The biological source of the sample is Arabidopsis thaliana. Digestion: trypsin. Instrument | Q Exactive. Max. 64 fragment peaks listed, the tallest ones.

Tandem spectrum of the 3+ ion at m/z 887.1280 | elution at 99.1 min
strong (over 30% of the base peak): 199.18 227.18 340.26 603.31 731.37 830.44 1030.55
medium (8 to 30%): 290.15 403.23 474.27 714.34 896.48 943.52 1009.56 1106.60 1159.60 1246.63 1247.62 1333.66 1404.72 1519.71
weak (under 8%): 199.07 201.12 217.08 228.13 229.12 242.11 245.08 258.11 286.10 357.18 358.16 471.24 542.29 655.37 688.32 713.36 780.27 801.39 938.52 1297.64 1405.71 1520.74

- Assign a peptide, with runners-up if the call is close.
  ILLLDEATSALDASSESIVQEALDR
Reliability: 99%
Close rivals: none in contention

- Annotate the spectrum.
  199.07 → int. SE-H2O
199.18 → a2
201.12 → int. SI
217.08 → int. SE
227.18 → b2
228.13 → int. VQ
229.12 → int. LD
245.08 → int. DE
258.11 → int. QE
290.15 → y2
340.26 → b3
357.18 → y6-H2O^2+
358.16 → int. LDE
403.23 → y3
471.24 → int. LLDE
474.27 → y4
603.31 → y5
713.36 → y6-H2O
714.34 → y6-NH3
731.37 → y6
830.44 → y7
938.52 → b9-H2O
943.52 → y8
1009.56 → b10-H2O
1030.55 → y9
1159.60 → y10
1246.63 → y11
1333.66 → y12
1519.71 → y14

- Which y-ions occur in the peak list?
  y2, y3, y4, y5, y6, y7, y8, y9, y10, y11, y12 and y14.